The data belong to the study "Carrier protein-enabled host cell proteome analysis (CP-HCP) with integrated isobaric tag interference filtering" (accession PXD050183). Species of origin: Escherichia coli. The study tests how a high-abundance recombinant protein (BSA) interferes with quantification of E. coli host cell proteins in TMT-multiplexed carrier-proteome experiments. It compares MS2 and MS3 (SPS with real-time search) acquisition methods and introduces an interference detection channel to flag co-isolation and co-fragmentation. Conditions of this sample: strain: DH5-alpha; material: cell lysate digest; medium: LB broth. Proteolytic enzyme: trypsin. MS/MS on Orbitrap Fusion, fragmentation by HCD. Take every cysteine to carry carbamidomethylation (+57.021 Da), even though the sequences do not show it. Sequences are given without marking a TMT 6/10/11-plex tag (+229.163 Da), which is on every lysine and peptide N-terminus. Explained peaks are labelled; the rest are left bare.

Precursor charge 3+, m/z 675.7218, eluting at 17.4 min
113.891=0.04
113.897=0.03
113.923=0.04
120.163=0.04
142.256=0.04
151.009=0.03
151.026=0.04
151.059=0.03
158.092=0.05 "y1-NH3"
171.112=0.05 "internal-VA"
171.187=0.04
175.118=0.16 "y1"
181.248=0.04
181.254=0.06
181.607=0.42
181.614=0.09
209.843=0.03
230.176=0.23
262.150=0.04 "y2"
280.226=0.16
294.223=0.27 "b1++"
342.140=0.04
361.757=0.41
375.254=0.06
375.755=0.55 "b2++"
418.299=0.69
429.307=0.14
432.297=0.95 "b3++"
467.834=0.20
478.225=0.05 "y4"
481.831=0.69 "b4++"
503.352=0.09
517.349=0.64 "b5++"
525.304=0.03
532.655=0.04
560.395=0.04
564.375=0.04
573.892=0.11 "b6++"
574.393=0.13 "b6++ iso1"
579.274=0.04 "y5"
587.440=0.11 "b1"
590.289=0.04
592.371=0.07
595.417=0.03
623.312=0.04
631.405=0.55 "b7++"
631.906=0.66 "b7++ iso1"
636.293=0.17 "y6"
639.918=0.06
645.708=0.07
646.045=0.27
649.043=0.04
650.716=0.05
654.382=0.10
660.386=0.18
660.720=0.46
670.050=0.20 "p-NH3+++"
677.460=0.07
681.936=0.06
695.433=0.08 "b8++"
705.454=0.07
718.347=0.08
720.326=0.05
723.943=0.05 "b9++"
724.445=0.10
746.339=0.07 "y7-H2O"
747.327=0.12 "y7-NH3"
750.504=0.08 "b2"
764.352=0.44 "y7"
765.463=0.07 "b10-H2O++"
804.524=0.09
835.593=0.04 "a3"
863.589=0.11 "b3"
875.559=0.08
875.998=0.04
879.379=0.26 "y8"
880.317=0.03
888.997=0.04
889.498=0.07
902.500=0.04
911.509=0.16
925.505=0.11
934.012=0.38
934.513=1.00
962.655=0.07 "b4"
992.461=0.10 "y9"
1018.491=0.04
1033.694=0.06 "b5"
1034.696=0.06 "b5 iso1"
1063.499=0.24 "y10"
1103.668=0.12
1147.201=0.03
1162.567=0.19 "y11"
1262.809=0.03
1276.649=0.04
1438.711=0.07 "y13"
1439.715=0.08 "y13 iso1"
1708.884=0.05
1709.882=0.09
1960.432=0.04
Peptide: KYIVALDQGTTS(fo)SR, toss-up; or KYIVALDQGTT(fo)SSR, long shot; or KYIVALDQGTTSS(fo)R, long shot
Organism: Escherichia coli